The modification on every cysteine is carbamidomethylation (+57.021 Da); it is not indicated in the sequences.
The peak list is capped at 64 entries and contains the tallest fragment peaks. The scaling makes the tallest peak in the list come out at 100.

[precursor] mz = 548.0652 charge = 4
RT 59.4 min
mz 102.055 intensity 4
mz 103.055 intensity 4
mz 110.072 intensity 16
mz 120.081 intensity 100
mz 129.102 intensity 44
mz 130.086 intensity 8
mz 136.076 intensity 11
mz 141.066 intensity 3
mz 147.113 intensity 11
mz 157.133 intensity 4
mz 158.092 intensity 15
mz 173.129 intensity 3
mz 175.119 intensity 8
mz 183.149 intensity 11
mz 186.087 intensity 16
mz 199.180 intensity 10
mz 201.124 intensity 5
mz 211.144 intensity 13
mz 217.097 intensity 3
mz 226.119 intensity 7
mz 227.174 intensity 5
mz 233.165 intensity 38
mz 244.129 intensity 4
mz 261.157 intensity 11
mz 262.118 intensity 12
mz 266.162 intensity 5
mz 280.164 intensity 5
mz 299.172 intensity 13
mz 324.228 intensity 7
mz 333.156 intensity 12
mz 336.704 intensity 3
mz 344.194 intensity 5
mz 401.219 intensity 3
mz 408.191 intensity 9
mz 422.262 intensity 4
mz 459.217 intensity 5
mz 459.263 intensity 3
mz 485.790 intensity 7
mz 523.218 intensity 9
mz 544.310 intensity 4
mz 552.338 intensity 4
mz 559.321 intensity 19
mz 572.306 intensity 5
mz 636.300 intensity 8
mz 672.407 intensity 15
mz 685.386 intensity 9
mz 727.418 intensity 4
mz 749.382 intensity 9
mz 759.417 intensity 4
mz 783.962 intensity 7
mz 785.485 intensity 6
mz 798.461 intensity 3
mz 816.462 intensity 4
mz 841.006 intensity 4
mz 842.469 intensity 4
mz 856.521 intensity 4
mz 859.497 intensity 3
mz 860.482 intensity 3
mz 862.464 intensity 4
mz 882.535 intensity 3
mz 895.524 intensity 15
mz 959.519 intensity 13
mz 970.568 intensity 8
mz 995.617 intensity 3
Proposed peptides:
* LFNAIIHRHKPLLIDM[Oxidation]NK | 0.99
Calculated mass: 2188.2303 Da
Error: +0.6 ppm
Matched intensity: 78%
Protein match: Plectin (PLEC, Q15149)
Location: 329-346
Species: Homo sapiens
Precursor neutral mass: 2188.232 Da
Residues whose order the peaks leave open: L1-F2, N3-I5, H7-H9, M16-N17
Identified fragments:
ion	m/z
Imm-F	120.081
y1-18	129.102
a2	233.165
b5	559.321
Imm-H	110.072
internal NA	186.087
y8-64	895.524
internal NA-28	158.092
b6	672.407
y8	959.519
internal PL	211.144
internal NAI	299.172
internal FN	262.118
internal FNA	333.156
internal PL-28	183.149
b2	261.157
y1	147.113
internal II-28	199.180
y6	749.382
y3	408.191
y4	523.218
y6-64	685.386
y5	636.300
y1-17	130.086
internal PLL	324.228
internal HK	266.162
y4-64	459.217
internal II	227.174
y12-64^2	727.418
y7	862.464
y9^2	544.310
internal RHK	422.262
internal PLLID	552.338
y2-17	244.129
y12^2	759.417

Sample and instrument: Taxon: Homo sapiens. Sample conditions: material: primary fibroblasts; treatment: untreated control; extract: nuclear protein fraction; method: LC-MS/MS Q Exactive, data-dependent, label-free. The enzyme used for digestion was trypsin. Ion dissociation was performed by HCD.